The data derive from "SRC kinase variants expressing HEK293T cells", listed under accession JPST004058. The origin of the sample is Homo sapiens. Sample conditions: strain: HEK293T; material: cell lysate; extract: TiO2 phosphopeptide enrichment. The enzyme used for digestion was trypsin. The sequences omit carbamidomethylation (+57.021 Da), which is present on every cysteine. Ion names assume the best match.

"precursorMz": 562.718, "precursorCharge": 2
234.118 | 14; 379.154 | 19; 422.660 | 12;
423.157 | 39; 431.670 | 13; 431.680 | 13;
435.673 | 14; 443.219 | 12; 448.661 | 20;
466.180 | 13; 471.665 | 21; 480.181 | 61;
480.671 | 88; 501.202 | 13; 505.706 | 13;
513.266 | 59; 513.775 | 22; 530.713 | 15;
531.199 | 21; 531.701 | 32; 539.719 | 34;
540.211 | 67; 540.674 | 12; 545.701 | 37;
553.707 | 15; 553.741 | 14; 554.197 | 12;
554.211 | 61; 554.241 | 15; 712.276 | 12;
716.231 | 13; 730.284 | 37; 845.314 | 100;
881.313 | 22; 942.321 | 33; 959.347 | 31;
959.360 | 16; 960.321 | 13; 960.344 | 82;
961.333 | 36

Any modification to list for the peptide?
Yes, the peptide has phosphorylation on Y5.

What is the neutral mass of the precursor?
1123.421 Da, from (m/z − 1.00728) × 2.

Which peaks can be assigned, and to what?
845.314 [b6]; 480.181 [b7++]; 554.211 [precursor-NH3++]; 423.157 [b6++]; 730.284 [b5]; 942.321 [b7-NH3]; 959.347 [b7]; 881.313 [y6]; 471.665 [b7-NH3++]; 553.707 [precursor-H2O++]; 712.276 [b5-H2O]

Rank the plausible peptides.
DKKDY[Phospho]DNF (prob. 98%)

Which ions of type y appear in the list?
y6.